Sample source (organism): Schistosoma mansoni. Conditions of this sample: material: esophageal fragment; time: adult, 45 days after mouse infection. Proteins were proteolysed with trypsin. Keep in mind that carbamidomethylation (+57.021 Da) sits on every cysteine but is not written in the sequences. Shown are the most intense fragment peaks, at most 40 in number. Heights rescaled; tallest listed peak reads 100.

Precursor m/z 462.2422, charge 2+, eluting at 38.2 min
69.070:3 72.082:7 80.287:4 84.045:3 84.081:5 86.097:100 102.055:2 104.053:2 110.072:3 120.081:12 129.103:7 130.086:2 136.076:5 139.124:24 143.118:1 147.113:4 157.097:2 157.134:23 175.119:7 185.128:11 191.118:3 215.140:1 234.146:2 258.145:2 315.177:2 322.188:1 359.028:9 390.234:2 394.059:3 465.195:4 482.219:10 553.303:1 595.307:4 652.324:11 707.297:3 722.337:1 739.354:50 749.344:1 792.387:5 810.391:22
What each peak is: 175.119 y1 +R; 322.188 y2 +F; 482.219 y3 +C; 595.307 y4 +I; 652.324 y5 +G; 739.354 y6 +S; 810.391 y7 +A; 185.128 b2 +IA; 465.195 y3-17; 722.337 y6-17; 792.387 y7-18; 157.134 a2; 258.145 int SGI; 86.097 Imm-L/I; 120.081 Imm-F
Possible peptides: {"IASGICFR": "confident"}
Modified residues: only the fixed ones
Mass error: +0.4 ppm
Explained intensity: 73%
Cleavages seen: 7 of 7
Taxon: Schistosoma mansoni